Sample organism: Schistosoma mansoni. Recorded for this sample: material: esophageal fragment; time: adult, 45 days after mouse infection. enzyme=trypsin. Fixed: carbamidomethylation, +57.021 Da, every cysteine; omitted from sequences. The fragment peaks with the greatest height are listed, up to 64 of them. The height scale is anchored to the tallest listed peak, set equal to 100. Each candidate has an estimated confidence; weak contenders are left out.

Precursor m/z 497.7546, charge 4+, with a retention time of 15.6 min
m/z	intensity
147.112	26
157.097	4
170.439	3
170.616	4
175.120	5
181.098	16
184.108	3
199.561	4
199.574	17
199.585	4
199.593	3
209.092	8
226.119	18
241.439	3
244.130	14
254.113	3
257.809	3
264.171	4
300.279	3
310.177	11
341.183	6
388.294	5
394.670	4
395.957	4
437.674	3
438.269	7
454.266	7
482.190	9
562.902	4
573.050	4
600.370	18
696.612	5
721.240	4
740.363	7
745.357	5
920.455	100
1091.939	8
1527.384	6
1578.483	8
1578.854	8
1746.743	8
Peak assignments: 147.112: y1 | 388.294: y3 | 600.370: y5 | 244.130: b2 | 341.183: b3 | 226.119: b2-H2O | 454.266: internal PDKL
Assignment: DKPSSTHHQQNQPDKLK
Estimated confidence: strong, 90%
Alternatives: none
Modified residues: none | Chemical formula: C83H134N28O29 | Cleavages seen: 5 of 16 | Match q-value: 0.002